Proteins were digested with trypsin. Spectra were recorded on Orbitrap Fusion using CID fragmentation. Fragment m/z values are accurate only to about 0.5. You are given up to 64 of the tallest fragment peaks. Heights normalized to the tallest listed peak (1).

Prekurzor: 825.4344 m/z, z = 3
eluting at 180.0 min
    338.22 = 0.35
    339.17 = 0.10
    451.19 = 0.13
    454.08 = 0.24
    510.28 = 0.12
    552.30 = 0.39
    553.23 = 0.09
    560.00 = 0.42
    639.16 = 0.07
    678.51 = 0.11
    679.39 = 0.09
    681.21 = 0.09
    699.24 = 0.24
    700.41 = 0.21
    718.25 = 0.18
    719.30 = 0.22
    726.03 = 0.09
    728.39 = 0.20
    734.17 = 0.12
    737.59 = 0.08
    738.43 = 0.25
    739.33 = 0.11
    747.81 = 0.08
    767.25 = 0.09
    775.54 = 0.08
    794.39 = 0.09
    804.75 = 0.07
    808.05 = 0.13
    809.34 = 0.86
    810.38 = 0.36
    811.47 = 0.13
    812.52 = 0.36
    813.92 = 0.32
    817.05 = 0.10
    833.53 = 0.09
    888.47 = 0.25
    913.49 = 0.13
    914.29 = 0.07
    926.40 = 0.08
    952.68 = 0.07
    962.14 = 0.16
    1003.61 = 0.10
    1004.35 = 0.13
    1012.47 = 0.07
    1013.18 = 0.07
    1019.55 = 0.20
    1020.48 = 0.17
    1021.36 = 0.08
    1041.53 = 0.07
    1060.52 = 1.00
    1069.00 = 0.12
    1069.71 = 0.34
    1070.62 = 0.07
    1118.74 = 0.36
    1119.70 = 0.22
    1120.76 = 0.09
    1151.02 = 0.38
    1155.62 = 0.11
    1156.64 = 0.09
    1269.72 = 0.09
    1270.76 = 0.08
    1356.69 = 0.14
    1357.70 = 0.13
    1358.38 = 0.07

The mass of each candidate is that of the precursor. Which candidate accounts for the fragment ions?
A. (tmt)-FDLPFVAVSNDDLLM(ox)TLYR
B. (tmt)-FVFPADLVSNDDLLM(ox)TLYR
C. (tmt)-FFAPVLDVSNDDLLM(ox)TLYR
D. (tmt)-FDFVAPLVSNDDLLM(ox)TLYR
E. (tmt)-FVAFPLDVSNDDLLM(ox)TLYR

D, peptide (tmt)-FDFVAPLVSNDDLLM(ox)TLYR. The b and y ions that match come to 12 for A, 13 for B, 12 for C, 16 for D and 12 for E.

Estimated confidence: 99%
Peak labels:
338.22: y2
451.19: y3
552.30: y4
699.24: y5
812.52: y6
1155.62: y9
1269.72: y10
1356.69: y11
728.39: y12^2
833.53: y14^2
639.16: b3
738.43: b4
809.34: b5
1019.55: b7
1118.74: b8
560.00: b8^2
718.25: b11^2
775.54: b12^2
962.14: b15^2
1012.47: b16^2
1069.00: b17^2
1151.02: b18^2
794.39: y6-H2O
1003.61: b16-H2O^2
888.47: b14^2 or b6-H2O
553.23: y4 isotope
739.33: b4 isotope
810.38: b5 isotope
1020.48: b7 isotope
1119.70: b8 isotope
1156.64: y9 isotope
1270.76: y10 isotope
1357.70: y11 isotope